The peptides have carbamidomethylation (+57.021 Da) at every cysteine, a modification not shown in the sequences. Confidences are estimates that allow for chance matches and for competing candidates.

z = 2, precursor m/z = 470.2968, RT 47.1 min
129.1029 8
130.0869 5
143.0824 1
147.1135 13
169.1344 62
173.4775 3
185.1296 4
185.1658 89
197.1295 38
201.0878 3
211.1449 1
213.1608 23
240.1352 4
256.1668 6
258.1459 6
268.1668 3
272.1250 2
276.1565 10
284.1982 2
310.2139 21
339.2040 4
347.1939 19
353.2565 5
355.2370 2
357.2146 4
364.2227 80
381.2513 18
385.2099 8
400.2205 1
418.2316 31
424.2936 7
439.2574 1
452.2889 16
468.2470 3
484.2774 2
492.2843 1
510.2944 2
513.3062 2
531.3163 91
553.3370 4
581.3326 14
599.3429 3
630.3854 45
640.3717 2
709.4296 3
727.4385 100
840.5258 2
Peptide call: VLPVLAAEK
Confidence: 0.99
Chemical formula: C44H78N10O12
Theoretical neutral mass: 938.5801 Da
Error: -1.1 ppm
Backbone bonds with an ion: 8 of 8
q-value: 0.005
Protein's organism: Nitratidesulfovibrio vulgaris
Measured neutral mass: 938.579 Da
Order taken from the database: none
What each peak is:
y(1): 147.1135
y(2): 276.1565
y(3): 347.1939
y(4): 418.2316
y(5): 531.3163
y(6): 630.3854
y(7): 727.4385
y(7)++: 364.2227
y(8): 840.5258
b(2): 213.1608
b(3): 310.2139
y(1)-H2O: 129.1029
y(1)-NH3: 130.0869
y(2)-H2O: 258.1459
y(4)-H2O: 400.2205
y(5)-H2O: 513.3062
y(7)-H2O: 709.4296
a(2): 185.1658
internal AA: 143.0824
internal PV-CO: 169.1344
internal LA: 185.1296
internal PV: 197.1295
internal AE: 201.0878
internal LP: 211.1449
internal LAA: 256.1668
internal AAE: 272.1250
internal VLA: 284.1982
internal VLAA: 355.2370
internal PVLA: 381.2513
internal LAAE: 385.2099
internal PVLAA: 452.2889
internal PVLAAE: 581.3326

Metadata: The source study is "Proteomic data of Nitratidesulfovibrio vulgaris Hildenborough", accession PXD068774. Sample from Nitratidesulfovibrio vulgaris str. Hildenborough. The sample: strain: Hildenborough DSM 644; material: whole cell pellet; treatment: no sulfamethoxazole; dose: 0 µM; medium: hydrogen, acetate, sulfate; time: day 31, late stationary phase; extract: tryptic digest of crude extract. Digestion: trypsin. The instrument in this experiment was Orbitrap Fusion; ions were fragmented by HCD.